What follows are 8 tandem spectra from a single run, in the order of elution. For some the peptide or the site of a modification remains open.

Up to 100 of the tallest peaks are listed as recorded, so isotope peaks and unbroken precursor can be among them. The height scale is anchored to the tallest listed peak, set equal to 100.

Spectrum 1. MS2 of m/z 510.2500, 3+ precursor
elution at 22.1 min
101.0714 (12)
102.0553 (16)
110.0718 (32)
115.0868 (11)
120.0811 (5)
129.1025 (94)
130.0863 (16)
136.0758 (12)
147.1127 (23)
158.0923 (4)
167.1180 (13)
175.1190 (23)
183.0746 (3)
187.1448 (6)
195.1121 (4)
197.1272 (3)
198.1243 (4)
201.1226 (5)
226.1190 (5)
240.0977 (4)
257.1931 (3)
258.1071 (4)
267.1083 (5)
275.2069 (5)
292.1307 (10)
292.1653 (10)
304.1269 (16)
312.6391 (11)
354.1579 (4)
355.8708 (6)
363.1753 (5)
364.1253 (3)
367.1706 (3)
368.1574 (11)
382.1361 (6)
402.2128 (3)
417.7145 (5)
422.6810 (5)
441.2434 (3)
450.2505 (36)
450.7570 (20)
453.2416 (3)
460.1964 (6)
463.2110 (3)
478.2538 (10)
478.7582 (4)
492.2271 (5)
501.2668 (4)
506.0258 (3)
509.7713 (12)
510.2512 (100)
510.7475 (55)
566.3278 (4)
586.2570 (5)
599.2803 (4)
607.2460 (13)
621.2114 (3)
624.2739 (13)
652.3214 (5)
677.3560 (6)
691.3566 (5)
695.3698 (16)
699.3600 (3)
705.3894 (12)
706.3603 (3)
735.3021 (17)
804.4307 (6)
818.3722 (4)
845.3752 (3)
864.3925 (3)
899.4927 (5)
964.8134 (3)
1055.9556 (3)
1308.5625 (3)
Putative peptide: (+26)-AQHEDQVEQYKK [0.85] / something else [0.15]
Bond coverage: 9 of 11; From protein: Prelamin-A/C (LMNA, P02545); Location: 250-261
Peak annotations:
510.2512 → parent+++
129.1025 → y1-H2O
110.0718 → immonium H
147.1127 → y1
735.3021 → b6
102.0553 → immonium E
130.0863 → y1-NH3
304.1269 → b5++
695.3698 → y5
607.2460 → b5
136.0758 → immonium Y
101.0714 → immonium Q
368.1574 → b6++
382.1361 → int(HED)
677.3560 → y5-H2O
275.2069 → y2
363.1753 → b3
226.1190 → b2
492.2271 → b4
652.3214 → y10++
198.1243 → a2
566.3278 → y4
453.2416 → y7-NH3++
364.1253 → int(HED-H2O)

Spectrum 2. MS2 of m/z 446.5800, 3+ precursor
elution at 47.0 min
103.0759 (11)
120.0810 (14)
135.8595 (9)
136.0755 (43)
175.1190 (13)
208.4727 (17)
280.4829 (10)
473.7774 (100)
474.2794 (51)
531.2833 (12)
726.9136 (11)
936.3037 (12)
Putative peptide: AAAGPLPPISADTR isolated at M+1 [0.40] / something else [0.60]
Peak annotations:
175.1190 → y1

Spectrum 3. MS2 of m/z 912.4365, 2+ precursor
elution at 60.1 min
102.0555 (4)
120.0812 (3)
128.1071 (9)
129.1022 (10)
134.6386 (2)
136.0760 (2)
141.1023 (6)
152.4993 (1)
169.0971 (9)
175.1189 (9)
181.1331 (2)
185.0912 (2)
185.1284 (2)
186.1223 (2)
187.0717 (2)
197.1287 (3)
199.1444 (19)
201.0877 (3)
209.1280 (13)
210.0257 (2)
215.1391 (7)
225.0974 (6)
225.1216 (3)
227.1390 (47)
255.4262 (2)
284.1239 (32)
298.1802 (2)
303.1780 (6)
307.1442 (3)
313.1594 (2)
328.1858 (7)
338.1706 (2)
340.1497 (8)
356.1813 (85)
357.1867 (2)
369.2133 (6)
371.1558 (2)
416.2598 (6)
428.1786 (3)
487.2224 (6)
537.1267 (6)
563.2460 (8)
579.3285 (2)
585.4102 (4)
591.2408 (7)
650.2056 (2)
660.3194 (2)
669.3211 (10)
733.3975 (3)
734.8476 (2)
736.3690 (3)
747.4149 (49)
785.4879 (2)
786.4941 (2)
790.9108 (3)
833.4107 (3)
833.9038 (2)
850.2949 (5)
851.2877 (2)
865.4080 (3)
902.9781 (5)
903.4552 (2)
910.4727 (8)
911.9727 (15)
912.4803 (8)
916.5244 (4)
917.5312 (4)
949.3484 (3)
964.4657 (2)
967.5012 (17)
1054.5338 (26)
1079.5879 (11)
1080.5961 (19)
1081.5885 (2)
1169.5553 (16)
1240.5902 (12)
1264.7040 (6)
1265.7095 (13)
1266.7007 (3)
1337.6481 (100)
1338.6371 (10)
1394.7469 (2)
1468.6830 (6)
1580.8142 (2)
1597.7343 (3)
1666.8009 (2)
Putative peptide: (ac)-LAEMPADSGYPAYLGAR [0.80] / something else [0.20]
Peak annotations:
1337.6481 → y13
356.1813 → b3
747.4149 → y7
227.1390 → b2
284.1239 → int(PAD)
1054.5338 → y10
199.1444 → a2
967.5012 → y9
1169.5553 → y11
209.1280 → b2-H2O
1240.5902 → y12
669.3211 → y13++
169.0971 → int(PA)
175.1189 → y1
128.1071 → a1
910.4727 → y8
328.1858 → a3
591.2408 → int(PADSGY)
303.1780 → y3
416.2598 → y4
141.1023 → int(PA-CO)
1468.6830 → y14
487.2224 → b4
102.0555 → immonium E
428.1786 → int(PADSG)
201.0877 → int(AE)
1597.7343 → y15
371.1558 → int(PADS)
579.3285 → y5
734.8476 → y14++
338.1706 → b3-H2O
660.3194 → y13-H2O++
187.0717 → int(AD)
357.1867 → b3 M+1
136.0760 → immonium Y

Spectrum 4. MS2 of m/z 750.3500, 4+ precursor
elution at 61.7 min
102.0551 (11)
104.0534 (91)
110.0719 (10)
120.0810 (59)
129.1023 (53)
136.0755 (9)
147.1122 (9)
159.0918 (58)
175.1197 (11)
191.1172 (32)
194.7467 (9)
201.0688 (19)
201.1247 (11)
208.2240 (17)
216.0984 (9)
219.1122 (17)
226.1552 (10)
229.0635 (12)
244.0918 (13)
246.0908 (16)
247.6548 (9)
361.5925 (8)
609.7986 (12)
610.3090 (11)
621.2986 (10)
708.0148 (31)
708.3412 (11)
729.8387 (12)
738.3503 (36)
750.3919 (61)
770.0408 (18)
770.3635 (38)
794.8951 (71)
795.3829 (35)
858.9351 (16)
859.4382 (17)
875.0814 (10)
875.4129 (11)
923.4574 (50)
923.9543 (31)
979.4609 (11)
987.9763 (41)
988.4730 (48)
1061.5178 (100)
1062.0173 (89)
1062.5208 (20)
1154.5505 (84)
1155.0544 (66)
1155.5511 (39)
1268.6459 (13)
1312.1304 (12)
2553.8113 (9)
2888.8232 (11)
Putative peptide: MNESDIWFEEKLQEVEC(cam)EEQRLR isolated at M+1 [0.99]
Chemical formula: C127H197N35O45S2; Bond coverage: 11 of 22; From protein: Sorting nexin-1 (SNX1, Q13596); Location: 302-324
Peak annotations:
1061.5178 → y16++
104.0534 → immonium M
1062.0173 → y16++ M+1
1154.5505 → y17++
794.8951 → y12++
1155.0544 → y17++ M+1
120.0810 → immonium F
159.0918 → immonium W
923.4574 → y14++
988.4730 → y15++ M+1
987.9763 → y15++
1155.5511 → y17++ M+2
738.3503 → y11++
708.0148 → y16+++
923.9543 → y14++ M+1
1062.5208 → y16++ M+2
770.0408 → y17+++
859.4382 → y13++ M+1
858.9351 → y13++
246.0908 → b2
244.0918 → int(NE)
609.7986 → y9++
1312.1304 → y20++
229.0635 → b2-NH3
729.8387 → y11-NH3++
979.4609 → y15-NH3++
175.1197 → y1
875.4129 → y20+++ M+1
102.0551 → immonium E
875.0814 → y20+++
216.0984 → int(NE-CO)

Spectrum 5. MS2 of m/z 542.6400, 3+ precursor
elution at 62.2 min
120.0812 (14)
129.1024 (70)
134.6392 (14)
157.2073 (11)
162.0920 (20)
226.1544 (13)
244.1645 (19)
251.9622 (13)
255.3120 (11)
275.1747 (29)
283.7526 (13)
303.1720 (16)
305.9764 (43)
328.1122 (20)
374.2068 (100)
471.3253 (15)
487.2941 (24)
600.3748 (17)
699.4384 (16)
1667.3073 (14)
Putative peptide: (+26)-IYALPDDLVEVKPK [0.90]
Bond coverage: 7 of 13; From protein: Plastin-1 (PLS1, Q14651); Location: 598-611
Peak annotations:
374.2068 → b3
129.1024 → y1-H2O
275.1747 → a2
487.2941 → b4
328.1122 → int(PDD)
244.1645 → y2
600.3748 → y5
303.1720 → b2
699.4384 → y6
471.3253 → y4
226.1544 → y2-H2O

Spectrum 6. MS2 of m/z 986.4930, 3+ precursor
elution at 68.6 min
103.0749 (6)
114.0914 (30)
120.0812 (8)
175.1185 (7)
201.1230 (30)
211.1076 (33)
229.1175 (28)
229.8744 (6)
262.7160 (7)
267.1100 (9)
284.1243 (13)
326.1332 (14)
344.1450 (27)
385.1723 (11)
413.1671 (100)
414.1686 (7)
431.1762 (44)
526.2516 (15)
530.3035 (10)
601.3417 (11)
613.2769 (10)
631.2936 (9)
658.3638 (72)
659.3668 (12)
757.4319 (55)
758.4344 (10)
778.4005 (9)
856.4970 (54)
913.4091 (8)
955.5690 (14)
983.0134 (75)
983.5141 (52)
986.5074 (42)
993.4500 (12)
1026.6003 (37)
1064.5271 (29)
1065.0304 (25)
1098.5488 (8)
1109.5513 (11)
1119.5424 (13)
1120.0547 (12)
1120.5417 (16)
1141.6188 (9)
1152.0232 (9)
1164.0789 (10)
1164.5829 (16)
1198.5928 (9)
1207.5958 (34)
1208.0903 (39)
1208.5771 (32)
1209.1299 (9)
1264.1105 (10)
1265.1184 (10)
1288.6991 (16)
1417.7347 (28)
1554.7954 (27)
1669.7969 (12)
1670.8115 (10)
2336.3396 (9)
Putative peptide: (ac)-VSDSISAQYPVVDHEFDAVVVGAGGAGLR [0.90]
Chemical formula: C130H201N35O44; Bond coverage: 19 of 28; From protein: Succinate dehydrogenase [ubiquinone] flavoprotein subunit, mitochondrial (SDHA, P31040); Location: 47-75
Peak annotations:
413.1671 → b4-H2O
983.0134 → y20++
658.3638 → y8
757.4319 → y9
856.4970 → y10
983.5141 → y20++ M+1
431.1762 → b4
1208.0903 → y24++ M+1
1026.6003 → y12
1207.5958 → y24++
211.1076 → b2-H2O
114.0914 → a1
201.1230 → a2
1064.5271 → y21++
229.1175 → b2
1417.7347 → y15
1554.7954 → y16
344.1450 → b3
1065.0304 → y21++ M+1
1164.5829 → y23++ M+1
1288.6991 → y14
526.2516 → b5-H2O
955.5690 → y11
326.1332 → b3-H2O
659.3668 → y8 M+1
993.4500 → b9
601.3417 → y7
758.4344 → y9 M+1
613.2769 → b6-H2O
1164.0789 → y23++
530.3035 → y6
631.2936 → b6
1198.5928 → y24-H2O++
267.1100 → int(HE)
1141.6188 → y13
120.0812 → immonium F
175.1185 → y1
414.1686 → b4-H2O M+1

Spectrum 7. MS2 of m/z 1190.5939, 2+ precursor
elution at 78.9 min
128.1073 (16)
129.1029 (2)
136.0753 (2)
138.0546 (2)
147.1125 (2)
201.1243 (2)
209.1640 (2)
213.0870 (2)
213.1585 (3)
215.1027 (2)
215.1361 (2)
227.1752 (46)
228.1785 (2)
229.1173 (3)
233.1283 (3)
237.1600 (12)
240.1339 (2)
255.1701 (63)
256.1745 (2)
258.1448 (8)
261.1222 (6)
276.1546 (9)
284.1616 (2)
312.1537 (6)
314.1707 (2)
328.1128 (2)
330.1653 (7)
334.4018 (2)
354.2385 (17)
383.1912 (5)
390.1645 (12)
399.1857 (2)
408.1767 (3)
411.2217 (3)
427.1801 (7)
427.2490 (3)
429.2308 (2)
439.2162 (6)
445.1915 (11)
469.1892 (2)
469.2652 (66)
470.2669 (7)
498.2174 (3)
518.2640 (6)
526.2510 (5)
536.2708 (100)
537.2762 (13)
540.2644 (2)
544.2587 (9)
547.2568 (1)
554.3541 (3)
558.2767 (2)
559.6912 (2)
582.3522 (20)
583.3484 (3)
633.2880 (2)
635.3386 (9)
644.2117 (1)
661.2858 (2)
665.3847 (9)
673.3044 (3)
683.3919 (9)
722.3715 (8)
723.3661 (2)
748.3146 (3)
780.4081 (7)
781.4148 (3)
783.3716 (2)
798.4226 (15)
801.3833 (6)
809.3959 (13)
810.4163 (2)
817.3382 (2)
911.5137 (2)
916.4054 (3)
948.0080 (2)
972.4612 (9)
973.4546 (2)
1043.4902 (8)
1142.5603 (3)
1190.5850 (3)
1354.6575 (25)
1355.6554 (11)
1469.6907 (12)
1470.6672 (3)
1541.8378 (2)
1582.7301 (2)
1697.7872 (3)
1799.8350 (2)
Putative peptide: (ac)-LVVDLTDIDPDVAYSSVPYEK [0.90]
Chemical formula: C108H166N22O38; Bond coverage: 18 of 20; From protein: Leukotriene A-4 hydrolase (LTA4H, P09960); Location: 366-386
Peak annotations:
536.2708 → y4
469.2652 → b4
255.1701 → b2
227.1752 → a2
1354.6575 → y12
582.3522 → b5
354.2385 → b3
128.1073 → a1
798.4226 → b7
537.2762 → y4 M+1
809.3959 → y7
237.1600 → b2-H2O
1469.6907 → y13
390.1645 → int(PYE)
445.1915 → int(DLTD)
1355.6554 → y12 M+1
635.3386 → y5
665.3847 → b6-H2O
683.3919 → b6
276.1546 → y2
972.4612 → y8
1043.4902 → y9
258.1448 → y2-H2O
722.3715 → y6
470.2669 → b4 M+1
427.1801 → int(DPDV)
780.4081 → b7-H2O
330.1653 → int(DLT)
261.1222 → int(PY)
312.1537 → int(PDV)
518.2640 → y4-H2O
439.2162 → y3
383.1912 → int(PDVA)
233.1283 → int(PY-CO)
229.1173 → int(DL)
554.3541 → a5
1697.7872 → y15
1142.5603 → y10
781.4148 → b7-H2O M+1
1190.5850 → parent++
228.1785 → a2 M+1
429.2308 → int(VDLT)
633.2880 → int(PDVAYS)
215.1027 → int(VD)
256.1745 → b2 M+1
328.1128 → int(DPD)
147.1125 → y1
911.5137 → b8
213.0870 → int(DP)
783.3716 → y14-NH3++
129.1029 → y1-H2O
201.1243 → int(DL-CO)
136.0753 → immonium Y
284.1616 → int(SVP)
314.1707 → int(VVD)

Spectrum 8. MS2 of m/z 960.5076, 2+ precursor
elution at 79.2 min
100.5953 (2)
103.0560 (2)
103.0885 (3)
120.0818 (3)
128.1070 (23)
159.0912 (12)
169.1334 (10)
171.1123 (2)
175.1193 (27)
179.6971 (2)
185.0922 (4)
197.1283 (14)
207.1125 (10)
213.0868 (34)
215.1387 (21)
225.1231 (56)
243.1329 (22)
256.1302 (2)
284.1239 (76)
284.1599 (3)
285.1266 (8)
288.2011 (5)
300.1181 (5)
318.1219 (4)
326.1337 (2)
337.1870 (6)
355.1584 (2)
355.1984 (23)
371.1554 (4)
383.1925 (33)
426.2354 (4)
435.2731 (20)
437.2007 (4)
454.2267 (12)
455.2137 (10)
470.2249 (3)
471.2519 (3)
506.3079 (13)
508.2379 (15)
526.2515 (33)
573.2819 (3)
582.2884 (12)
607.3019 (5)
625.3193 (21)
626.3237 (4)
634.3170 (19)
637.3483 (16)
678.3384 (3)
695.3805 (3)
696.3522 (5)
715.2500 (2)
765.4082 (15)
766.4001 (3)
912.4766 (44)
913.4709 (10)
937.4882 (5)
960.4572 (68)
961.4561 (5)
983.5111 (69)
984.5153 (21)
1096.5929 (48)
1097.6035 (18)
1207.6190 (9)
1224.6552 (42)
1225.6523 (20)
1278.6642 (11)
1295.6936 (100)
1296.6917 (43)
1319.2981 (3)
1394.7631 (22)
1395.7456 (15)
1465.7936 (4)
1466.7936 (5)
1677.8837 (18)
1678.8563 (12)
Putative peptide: (ac)-LSPDAVAQLAFQMAFLR [0.55] / something else [0.45]
Peak annotations:
1295.6936 → y11
284.1239 → int(PDA)
983.5111 → y8
225.1231 → b2-H2O
1096.5929 → y9
912.4766 → y7
1296.6917 → y11 M+1
1224.6552 → y10
213.0868 → int(PD)
383.1925 → int(PDAV)
526.2515 → b5
175.1193 → y1
128.1070 → a1
1394.7631 → y12
243.1329 → b2
984.5153 → y8 M+1
625.3193 → b6
215.1387 → a2
435.2731 → y3
1225.6523 → y10 M+1
1097.6035 → y9 M+1
1677.8837 → y15
637.3483 → y5
765.4082 → y6
508.2379 → b5-H2O
506.3079 → y4
582.2884 → int(PDAVAQ)
454.2267 → int(PDAVA)
1278.6642 → y11-NH3
455.2137 → b4
1207.6190 → y10-NH3
285.1266 → int(PDA) M+1
1466.7936 → y13 M+1
696.3522 → b7
300.1181 → int(SPD)
288.2011 → y2
937.4882 → b9
607.3019 → b6-H2O
437.2007 → b4-H2O
371.1554 → int(SPDA)
1465.7936 → y13
185.0922 → int(SP)
626.3237 → b6 M+1
120.0818 → immonium F
678.3384 → b7-H2O
171.1123 → int(AV)

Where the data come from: Species: Homo sapiens. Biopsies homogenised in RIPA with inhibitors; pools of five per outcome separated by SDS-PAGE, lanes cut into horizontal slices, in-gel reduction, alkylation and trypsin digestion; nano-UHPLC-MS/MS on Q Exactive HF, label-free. Sample details: run type: fraction series; material: kidney cortex biopsy, pooled; fraction: gel slice 11. The protein sample was treated with trypsin for digestion. Instrument | Q Exactive HF.